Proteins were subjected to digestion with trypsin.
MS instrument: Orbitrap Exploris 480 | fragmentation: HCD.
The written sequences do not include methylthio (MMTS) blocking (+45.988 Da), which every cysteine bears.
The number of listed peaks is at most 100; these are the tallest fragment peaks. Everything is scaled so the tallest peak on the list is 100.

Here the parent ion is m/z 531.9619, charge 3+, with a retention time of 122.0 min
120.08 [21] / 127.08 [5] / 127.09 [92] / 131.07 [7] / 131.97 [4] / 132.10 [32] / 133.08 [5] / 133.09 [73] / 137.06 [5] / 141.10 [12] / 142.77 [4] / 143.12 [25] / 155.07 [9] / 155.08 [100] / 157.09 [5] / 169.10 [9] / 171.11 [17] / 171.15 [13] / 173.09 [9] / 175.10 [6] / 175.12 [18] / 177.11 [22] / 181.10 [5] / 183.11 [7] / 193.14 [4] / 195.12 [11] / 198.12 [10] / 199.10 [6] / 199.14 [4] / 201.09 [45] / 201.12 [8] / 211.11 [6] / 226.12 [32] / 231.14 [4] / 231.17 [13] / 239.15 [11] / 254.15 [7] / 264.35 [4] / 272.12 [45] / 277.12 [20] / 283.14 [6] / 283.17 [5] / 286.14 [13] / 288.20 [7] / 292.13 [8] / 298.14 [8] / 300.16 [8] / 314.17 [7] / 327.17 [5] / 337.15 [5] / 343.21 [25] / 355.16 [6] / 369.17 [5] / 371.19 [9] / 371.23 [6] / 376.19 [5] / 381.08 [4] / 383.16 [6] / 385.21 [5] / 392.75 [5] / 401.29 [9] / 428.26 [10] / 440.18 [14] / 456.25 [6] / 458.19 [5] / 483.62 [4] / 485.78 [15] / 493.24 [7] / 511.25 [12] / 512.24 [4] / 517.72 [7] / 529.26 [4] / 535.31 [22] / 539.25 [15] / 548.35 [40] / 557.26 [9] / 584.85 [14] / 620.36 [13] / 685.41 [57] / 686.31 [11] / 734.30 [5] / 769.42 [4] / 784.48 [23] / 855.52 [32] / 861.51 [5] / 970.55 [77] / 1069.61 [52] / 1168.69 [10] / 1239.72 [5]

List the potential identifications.
GPAEAVVDAVHFILR
Probability: 0.99

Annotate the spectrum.
b2	155.08
a2	127.09
y8	970.55
y5	685.41
y9	1069.61
int(AEA)	272.12
int(AE)	201.09
y4	548.35
b3	226.12
y7	855.52
int(AV-CO)	143.12
y5++	343.21
y6	784.48
y9++	535.31
Imm-F	120.08
y1	175.12
int(AV)	171.11
y8++	485.78
y10++	584.85
int(VDA)	286.14
y11++	620.36
int(VV-CO)	171.15
int(PA-CO)	141.10
y10	1168.69
y7++	428.26
a3	198.12
y3	401.29
int(AEAV)	371.19
int(PA)	169.10
int(AE-CO)	173.09
int(EAV)	300.16
int(PAE)	298.14
y2	288.20
int(VVD)	314.17
b4	355.16
b4-H2O	337.15
y11	1239.72
int(AVVD)	385.21
y6++	392.75
int(PAEA)	369.17
a4	327.17
int(VV)	199.14

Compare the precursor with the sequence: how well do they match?
The computed m/z is 531.9631; the error is therefore -2.3 ppm.

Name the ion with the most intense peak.
m/z 155.08: b2, the first 2 residues (GP), charge 1+.

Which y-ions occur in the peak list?
y1, y2, y3, y4, y5, y6, y7, y8, y9, y10 and y11.

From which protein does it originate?
Dynamin-type G domain-containing protein (AXG93_3426s1280, A0A176VES3), residues 419 to 433; the same sequence is also encoded elsewhere (other genes: 3).